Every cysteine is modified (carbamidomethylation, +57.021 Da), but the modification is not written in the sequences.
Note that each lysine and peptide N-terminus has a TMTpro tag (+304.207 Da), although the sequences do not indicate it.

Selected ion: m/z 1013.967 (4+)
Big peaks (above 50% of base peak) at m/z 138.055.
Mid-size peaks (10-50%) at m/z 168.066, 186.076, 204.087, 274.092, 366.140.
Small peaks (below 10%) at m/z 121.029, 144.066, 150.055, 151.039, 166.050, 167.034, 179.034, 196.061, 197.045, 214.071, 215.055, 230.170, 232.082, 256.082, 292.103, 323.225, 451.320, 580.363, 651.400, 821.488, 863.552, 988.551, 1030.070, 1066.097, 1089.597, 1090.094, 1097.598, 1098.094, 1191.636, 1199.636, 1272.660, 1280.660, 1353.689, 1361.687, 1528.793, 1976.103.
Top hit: N(HexNAc4Hex6NeuAc1)MTLFSDLVAEK picked at isotope +1 (0.90)
Molecular formula: C155[13C]14H277N21[15N]4O84S; Matched intensity: 83%; Organism: Homo sapiens; Observed mass: 4051.839 Da (M+1 peak); Order taken from the database: N1-D7, L8-V9
Assigned peaks: ox HexNAc fragment (138.055), ox HexNAc fragment (144.066), ox HexNAc-2H2O (168.066), ox HexNAc-H2O (186.076), ox HexNAc (204.087), ox NeuAc-H2O (274.092), ox NeuAc (292.103), ox HexHexNAc (366.140), y1 (451.320), y2 (580.363), y3 (651.400), y5 (863.552), Y0 2+ (988.551), Y1 2+ (1090.094), Y2 2+ (1191.636), Y3 2+ (1272.660), Y4 2+ (1353.689), Y0 (1976.103)

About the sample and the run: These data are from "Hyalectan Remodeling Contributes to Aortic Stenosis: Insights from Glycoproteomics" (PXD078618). The analysed material came from Homo sapiens. Sample conditions: material: aortic valve leaflet; extract: guanidine HCl extract, glycopeptide enriched (HILIC-Z); multiplexed groups: control valve, noncalcified and calcified regions of diseased valve, pooled reference. Protease: trypsin. Instrument: Orbitrap Ascend (fragmentation by HCD).